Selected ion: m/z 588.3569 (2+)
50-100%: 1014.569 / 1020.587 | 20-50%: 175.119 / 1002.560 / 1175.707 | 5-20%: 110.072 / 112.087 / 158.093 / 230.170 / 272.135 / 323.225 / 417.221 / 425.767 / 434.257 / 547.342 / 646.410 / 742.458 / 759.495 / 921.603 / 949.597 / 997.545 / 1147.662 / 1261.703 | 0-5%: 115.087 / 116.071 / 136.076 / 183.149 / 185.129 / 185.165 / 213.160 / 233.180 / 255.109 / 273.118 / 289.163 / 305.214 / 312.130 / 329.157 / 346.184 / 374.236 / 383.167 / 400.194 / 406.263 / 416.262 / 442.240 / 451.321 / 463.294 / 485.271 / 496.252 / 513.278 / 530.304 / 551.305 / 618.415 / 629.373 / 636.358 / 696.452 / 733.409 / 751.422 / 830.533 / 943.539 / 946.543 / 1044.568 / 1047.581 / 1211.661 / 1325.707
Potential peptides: {"(tmtpro)-ELVLAGNR": "confident, 99%"}
Modified residues: a TMTpro tag on the N-terminus
Formula: C45[13C]7H91N13[15N]2O15
Explained intensity: 34%
Bonds covered: 7 of 7
From protein: Insulin-like growth factor-binding protein complex acid labile subunit (IGFALS, P35858)
Organism: Homo sapiens
Neutral mass: 1174.699 Da
Residues the ladder does not order: none
Explained peaks:
112.087 → R-NH3 immonium
158.093 → y1-NH3
175.119 → y1
272.135 → y2-NH3
289.163 → y2
305.214 → tag ion
329.157 → y3-NH3
346.184 → y3
400.194 → y4-NH3
406.263 → a1
417.221 → y4
434.257 → b1
513.278 → y5-NH3
530.304 → y5
547.342 → b2
618.415 → a3
629.373 → y6
646.410 → b3
742.458 → y7
759.495 → b4
830.533 → b5
1175.707 → p

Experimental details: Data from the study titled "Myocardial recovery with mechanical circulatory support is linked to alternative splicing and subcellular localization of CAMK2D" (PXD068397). Derived from Homo sapiens. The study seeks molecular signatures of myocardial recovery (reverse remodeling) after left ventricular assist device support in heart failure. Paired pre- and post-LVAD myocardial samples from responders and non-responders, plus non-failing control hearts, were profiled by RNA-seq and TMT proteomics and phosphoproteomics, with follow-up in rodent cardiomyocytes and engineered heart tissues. The protease here was trypsin. These spectra were measured on Q Exactive HF-X. The software merged each recognised isotope cluster into one peak at charge 1.